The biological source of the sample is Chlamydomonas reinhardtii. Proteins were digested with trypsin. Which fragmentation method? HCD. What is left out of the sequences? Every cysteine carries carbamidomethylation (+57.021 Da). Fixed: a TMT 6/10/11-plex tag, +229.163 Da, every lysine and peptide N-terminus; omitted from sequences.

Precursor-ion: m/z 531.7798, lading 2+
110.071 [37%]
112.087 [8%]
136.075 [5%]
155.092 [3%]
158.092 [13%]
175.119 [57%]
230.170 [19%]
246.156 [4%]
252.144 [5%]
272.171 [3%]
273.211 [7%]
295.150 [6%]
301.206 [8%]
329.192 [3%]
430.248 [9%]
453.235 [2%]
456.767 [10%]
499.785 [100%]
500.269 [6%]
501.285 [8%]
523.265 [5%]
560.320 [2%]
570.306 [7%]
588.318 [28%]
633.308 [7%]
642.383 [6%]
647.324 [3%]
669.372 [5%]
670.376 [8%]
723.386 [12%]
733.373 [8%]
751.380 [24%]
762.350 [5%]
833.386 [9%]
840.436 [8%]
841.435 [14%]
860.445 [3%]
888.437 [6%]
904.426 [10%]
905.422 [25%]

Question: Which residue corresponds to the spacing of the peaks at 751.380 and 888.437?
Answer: Measured gap 137.057 versus residue mass 137.059: a match to histidine (H).

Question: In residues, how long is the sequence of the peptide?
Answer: Its length is 7 residues.

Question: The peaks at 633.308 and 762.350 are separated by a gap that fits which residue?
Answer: Gap 129.042: glutamate (E), residue mass 129.043.

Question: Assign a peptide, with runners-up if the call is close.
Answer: AEASYHR [very strong, 98%]

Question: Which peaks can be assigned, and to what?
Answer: 175.12 y1 +R, 633.31 y5, 762.35 y6 +E, 301.21 b1 +A, 430.25 b2 +E, 501.29 b3 +A, 588.32 b4 +S, 751.38 b5 +Y, 888.44 b6 +H, 158.09 y1-17, 295.15 y2-17, 570.31 b4-18, 733.37 b5-18, 273.21 a1, 560.32 a4, 723.39 a5, 860.45 a6, 523.27 p-17^2, 110.07 imm(H), 112.09 imm(R-17), 136.08 imm(Y), 230.17 intact tag

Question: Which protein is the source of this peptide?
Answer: Intraflagellar transport protein 81 (IFT81, Q68RJ5), residues 234 to 240.

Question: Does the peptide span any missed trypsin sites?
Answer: No, none.

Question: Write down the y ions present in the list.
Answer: y1, y5 and y6.